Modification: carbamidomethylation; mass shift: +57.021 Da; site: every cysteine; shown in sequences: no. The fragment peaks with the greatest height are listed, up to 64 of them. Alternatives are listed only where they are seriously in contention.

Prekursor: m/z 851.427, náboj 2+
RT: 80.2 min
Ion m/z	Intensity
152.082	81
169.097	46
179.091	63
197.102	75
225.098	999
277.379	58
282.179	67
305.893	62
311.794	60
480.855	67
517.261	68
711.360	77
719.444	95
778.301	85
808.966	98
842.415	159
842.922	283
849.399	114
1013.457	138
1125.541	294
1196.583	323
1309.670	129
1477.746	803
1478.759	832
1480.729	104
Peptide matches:
* HSPALALYTTEDVER - 0.90
Chemical formula: C74H116N20O26
Calculated mass: 1700.8370 Da
Bond coverage: 5 of 14
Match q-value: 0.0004
Species: Bdellovibrio bacteriovorus
Order not fixed by the main ion series: H1-S2, P3-A4, L7-Y8, T9-R15
Matched peaks: 169.097 int PA; 197.102 a2; 225.098 b2; 282.179 int PAL; 842.415 precursor-H2O^2+; 842.922 precursor-NH3^2+; 849.399 y7; 1125.541 y9; 1196.583 y10; 1309.670 y11; 1477.746 y13; 1478.759 y13 isotope

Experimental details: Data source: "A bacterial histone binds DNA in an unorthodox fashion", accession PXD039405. Protease for the digest: trypsin. Fragmentation | HCD.